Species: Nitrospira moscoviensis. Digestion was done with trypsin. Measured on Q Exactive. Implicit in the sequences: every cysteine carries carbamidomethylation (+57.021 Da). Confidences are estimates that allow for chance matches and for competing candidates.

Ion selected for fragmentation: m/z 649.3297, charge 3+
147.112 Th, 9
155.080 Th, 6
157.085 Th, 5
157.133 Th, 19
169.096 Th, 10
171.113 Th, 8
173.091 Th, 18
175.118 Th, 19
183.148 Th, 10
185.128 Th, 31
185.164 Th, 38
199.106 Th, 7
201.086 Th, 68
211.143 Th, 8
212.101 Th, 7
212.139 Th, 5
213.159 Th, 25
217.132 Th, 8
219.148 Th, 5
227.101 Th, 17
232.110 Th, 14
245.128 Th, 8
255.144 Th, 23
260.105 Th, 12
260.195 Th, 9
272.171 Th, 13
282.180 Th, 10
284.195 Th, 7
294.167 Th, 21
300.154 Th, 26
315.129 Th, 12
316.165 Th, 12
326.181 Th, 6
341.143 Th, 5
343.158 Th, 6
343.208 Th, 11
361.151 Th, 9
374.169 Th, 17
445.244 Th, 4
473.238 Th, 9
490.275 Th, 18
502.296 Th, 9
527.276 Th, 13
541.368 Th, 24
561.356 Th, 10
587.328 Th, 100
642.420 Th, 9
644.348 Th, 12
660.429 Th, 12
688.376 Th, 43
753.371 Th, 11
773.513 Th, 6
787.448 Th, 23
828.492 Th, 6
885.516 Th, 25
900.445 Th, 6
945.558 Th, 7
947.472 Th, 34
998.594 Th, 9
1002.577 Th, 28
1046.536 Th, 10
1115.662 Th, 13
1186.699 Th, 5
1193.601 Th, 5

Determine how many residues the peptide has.
Number of residues: 17.

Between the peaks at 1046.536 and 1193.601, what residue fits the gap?
Spacing 147.065 -> phenylalanine (F), residue mass 147.068.

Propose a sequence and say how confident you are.
IVAENPEFVCVTPFAPR
How sure: 99%

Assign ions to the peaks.
internal AP = 169.096; internal VA = 171.113; y1 = 175.118; a2 = 185.164; internal TP = 199.106; internal NP = 212.101; b2 = 213.159; internal PF-CO = 217.132; internal PE = 227.101; internal VC-CO = 232.110; internal PF = 245.128; y2-NH3 = 255.144; internal VC = 260.105; y2 = 272.171; b3 = 284.195; y5++ = 294.167; internal AEN = 315.129; internal PFA = 316.165; y3-NH3 = 326.181; internal ENP = 341.143; y3 = 343.208; internal CVT = 361.151; internal PEF = 374.169; internal VTPF = 445.244; internal PEFV = 473.238; y4 = 490.275; b5 = 527.276; y5 = 587.328; y6 = 688.376; b7 = 753.371; y7 = 787.448; b8 = 900.445; y8 = 947.472; y9 = 1046.536; y10 = 1193.601
Probably co-isolated: AEVLGWTPAILK/2 at m/z 649.38, with y1 = 147.112; b2 = 201.086; y2 = 260.195; b3 = 300.154; y5 = 541.368; y7 = 828.492; y8 = 885.516; y9 = 998.594